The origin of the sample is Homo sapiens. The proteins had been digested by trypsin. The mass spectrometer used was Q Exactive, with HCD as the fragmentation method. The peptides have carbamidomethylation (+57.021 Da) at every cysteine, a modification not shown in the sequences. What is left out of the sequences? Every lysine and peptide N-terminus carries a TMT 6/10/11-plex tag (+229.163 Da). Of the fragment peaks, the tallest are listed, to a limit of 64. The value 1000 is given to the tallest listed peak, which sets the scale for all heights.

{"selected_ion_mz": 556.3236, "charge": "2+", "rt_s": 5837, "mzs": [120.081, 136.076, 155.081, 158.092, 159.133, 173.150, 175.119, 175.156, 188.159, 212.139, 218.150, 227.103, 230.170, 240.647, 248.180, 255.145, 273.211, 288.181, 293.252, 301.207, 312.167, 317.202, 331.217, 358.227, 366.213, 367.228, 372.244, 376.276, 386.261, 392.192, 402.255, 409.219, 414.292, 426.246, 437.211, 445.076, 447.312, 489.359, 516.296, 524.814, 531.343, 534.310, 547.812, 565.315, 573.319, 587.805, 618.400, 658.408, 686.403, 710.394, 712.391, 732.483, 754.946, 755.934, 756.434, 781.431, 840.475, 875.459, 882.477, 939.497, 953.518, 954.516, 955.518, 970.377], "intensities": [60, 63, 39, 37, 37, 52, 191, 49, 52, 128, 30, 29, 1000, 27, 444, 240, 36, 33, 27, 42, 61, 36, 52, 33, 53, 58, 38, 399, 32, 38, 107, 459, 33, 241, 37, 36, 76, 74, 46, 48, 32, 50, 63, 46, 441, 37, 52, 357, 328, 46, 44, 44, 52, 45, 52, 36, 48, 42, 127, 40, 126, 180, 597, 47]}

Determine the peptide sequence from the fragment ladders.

Charge 2+ and m/z 556.3236 put the neutral mass of the precursor at 1110.633 Da.

We read the y series from the C-terminus, starting from water plus a proton (19.018):
y1 175.119: +156.101 = R
y? 426.246: +251.127 = an unassigned stretch
y? 710.394: +284.148 = possibly Q + R (order not shown)
y? 781.431: +71.037 = A
Last y ion to whole peptide (MH+): 330.21 = T with the terminal +229.16

b ions read from the N-terminal end; the starting point is a proton (1.007):
b1 331.217: +330.210 = T with the terminal +229.16
b2 402.255: +71.038 = A
b3 516.296: +114.041 = N
b4 573.319: +57.023 = G
b5 686.403: +113.084 = L/I
b7 840.475: +154.072 = possibly G + P (order not shown)
From the final b ion to the full peptide (MH+, water subtracted): 253.15 = possibly P + R (order not shown)

b 840.475 plus y 175.119 differs from the neutral mass plus two protons by 97.05 = P

These singly charged ions give only part of the sequence: TANGL<154.072>PR. Mass does not tell L from I, so L stands for either.

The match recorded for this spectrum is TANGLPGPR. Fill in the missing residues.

Gap 154.072 -> PG (154.074)
Peptide mass: 1110.635 Da (calculated).

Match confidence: 99%
Peak annotations:
  175.119 y1+
  426.246 y4+
  710.394 y7+
  781.431 y8+
  331.217 b1+
  402.255 b2+
  516.296 b3+
  573.319 b4+
  686.403 b5+
  840.475 b7+
  158.092 y1-NH3+
  255.145 y2-NH3+
  312.167 y3-NH3+
  409.219 y4-NH3+
  658.408 a5+
  547.812 parent-NH3++
  230.170 intact tag